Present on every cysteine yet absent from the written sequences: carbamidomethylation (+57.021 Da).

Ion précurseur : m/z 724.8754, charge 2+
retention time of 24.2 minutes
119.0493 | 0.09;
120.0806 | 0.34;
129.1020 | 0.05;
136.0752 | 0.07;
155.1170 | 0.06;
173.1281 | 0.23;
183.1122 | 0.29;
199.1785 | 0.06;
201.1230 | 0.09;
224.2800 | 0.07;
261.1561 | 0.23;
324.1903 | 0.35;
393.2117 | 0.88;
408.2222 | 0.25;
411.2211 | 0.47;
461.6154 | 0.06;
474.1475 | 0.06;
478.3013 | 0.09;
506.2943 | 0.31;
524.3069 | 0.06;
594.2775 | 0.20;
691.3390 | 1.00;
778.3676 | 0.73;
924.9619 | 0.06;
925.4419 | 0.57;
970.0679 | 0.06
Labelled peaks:
| m/z | ion |
|---|---|
| 261.16 | y3 |
| 408.22 | y4 |
| 594.28 | y6 |
| 691.34 | y7 |
| 778.37 | y8 |
| 925.44 | y9 |
| 324.19 | b3 |
| 411.22 | b4 |
| 524.31 | b5 |
| 129.10 | y1-H2O |
| 393.21 | b4-H2O |
| 506.29 | b5-H2O |
| 183.11 | a2 |
| 173.13 | int LS-CO |
| 201.12 | int LS |
| 120.08 | imm(F) |
Interpretation: [Gln->pyro-Glu]-QVLSLFSPGEFGGK (confidence 99%)
Formula: C68H101N15O20; Calculated mass: 1447.7347 Da; Intensity explained: 90%; Bonds covered: 8 of 13; Protein match: Myosin-J heavy chain (myoJ, P54697); Position in protein: 2159-2172; Species: Dictyostelium discoideum; Neutral mass: 1447.736 Da; Residues whose order the peaks leave open: Q1-L3, G9-E10, G12-K14

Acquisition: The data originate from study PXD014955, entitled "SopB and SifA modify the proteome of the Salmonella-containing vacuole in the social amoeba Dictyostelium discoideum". The study covers Dictyostelium discoideum and Salmonella enterica subsp. enterica serovar Typhimurium str. 14028S. Sample details: fraction: gel slice 2. Digest: trypsin. The instrument in this experiment was Q Exactive; ions were fragmented by HCD.